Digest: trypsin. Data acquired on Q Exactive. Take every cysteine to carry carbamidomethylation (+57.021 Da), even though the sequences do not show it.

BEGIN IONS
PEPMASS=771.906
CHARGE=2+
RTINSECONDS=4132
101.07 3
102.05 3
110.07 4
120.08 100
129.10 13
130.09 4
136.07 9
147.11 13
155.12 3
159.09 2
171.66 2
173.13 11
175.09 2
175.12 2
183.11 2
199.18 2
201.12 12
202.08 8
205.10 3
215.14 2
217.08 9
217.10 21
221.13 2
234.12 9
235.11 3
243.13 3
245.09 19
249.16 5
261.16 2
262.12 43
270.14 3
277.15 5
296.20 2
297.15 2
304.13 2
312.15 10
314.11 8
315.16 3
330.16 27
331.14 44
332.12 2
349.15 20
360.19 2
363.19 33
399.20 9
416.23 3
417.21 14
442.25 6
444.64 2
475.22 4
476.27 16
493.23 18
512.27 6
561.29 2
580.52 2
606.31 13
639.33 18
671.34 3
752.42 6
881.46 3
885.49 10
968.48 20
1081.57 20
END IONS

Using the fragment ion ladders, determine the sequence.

The neutral mass of the precursor (m/z 771.906, 2+) is 1541.797 Da.

The y ladder begins at 19.018 (water plus a proton) and is read from the C-terminus:
y1 147.11: +128.09 = K
y3 363.19: +216.08 = a gap that could be D + T, or E + S
y4 476.27: +113.08 = L/I
y5 639.33: +163.06 = Y
y6 752.42: +113.09 = L/I
y7 881.46: +129.04 = E
y8 968.48: +87.02 = S
y9 1081.57: +113.09 = L/I
End of the y ladder to MH+: 461.23 = a gap, not read here

b ions, from the N-terminus, starting at a proton (1.007):
b2 262.12: +261.11 = a gap that could be F + N
b3 349.15: +87.03 = S

b 349.15 plus y 1081.57 differs from the neutral mass plus two protons by 113.09 = L/I

These singly charged ions give only part of the sequence: {261.11}SLLSELYL{216.08}K. L is written for L/I.

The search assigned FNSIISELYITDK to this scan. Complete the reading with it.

- FN: calculated 261.111, observed 261.11
- TD: calculated 216.075, observed 216.08
Peptide mass: 1541.798 Da (calculated).

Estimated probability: 99%
Ion assignments: {"y1": 147.11, "y3": 363.19, "y4": 476.27, "y5": 639.33, "y6": 752.42, "y7": 881.46, "y8": 968.48, "y9": 1081.57, "b2": 262.12, "b3": 349.15, "y1-H2O": 129.10, "y1-NH3": 130.09, "b2-NH3": 245.09, "b3-H2O": 331.14, "b3-NH3": 332.12, "a2": 234.12, "internal-SI-CO": 173.13, "internal-SI-H2O": 183.11, "internal-SI": 201.12, "internal-NS": 202.08, "internal-IT": 215.14, "internal-SE": 217.08, "internal-EL": 243.13, "internal-LY-CO": 249.16, "internal-LY": 277.15, "internal-NSI-H2O": 297.15, "internal-ISE-H2O": 312.15, "internal-NSI": 315.16, "internal-ISE": 330.16, "internal-SELY": 493.23, "imm E": 102.05, "imm F": 120.08, "imm Y": 136.07}